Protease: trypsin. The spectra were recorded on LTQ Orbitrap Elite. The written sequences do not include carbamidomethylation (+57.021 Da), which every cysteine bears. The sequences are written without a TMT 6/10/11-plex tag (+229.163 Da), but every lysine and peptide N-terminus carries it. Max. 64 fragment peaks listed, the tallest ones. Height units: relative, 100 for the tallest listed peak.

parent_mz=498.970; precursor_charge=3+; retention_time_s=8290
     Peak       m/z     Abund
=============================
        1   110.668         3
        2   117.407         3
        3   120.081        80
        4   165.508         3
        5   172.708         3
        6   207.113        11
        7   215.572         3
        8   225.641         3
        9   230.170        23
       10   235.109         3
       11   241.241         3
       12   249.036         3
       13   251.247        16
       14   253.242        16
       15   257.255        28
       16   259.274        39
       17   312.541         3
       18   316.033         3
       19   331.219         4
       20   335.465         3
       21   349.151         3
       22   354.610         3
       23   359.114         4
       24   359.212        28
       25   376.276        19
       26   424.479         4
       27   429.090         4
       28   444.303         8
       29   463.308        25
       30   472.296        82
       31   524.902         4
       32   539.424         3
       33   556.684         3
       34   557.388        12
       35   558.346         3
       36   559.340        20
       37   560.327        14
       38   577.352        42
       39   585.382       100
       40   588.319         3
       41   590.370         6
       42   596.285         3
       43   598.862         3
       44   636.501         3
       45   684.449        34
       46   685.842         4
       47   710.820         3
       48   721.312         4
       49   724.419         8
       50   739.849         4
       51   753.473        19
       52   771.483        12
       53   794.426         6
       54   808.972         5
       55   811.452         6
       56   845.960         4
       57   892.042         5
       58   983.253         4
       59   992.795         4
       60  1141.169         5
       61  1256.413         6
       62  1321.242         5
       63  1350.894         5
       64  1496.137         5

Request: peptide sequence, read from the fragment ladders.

A neutral mass of 1493.888 Da follows from the precursor at m/z 498.970 with charge 3+.

The y series is read from the C-terminus and starts from water plus a proton (19.018):
y1 376.276: +357.258 = K(+229.16)
y2 463.308: +87.032 = S
y3 577.352: +114.044 = N
y4 724.419: +147.067 = F
y5 811.452: +87.033 = S
From the final y ion to the full peptide (MH+): 683.44 = unidentified residues

The b ladder begins at 1.007 (a proton) and is read from the N-terminus:
b1 359.212: +358.205 = E with the terminal +229.16
b2 472.296: +113.084 = L/I
b3 585.382: +113.086 = L/I
b4 684.449: +99.067 = V
b5 771.483: +87.034 = S

The spectrum matches ELIVSFNSK, whose calculated mass is 1493.886 Da. These steps cannot tell L from I.

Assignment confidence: secure, 99%
Fragment annotation: {"376.276": "y1", "463.308": "y2", "577.352": "y3", "724.419": "y4", "811.452": "y5", "359.212": "b1", "472.296": "b2", "585.382": "b3", "684.449": "b4", "771.483": "b5", "559.340": "y3-H2O", "560.327": "y3-NH3", "794.426": "y5-NH3", "753.473": "b5-H2O", "331.219": "a1", "444.303": "a2", "557.388": "a3", "207.113": "internal SF-CO", "235.109": "internal SF", "349.151": "internal SFN", "120.081": "Imm-F", "230.170": "cleaved tag"}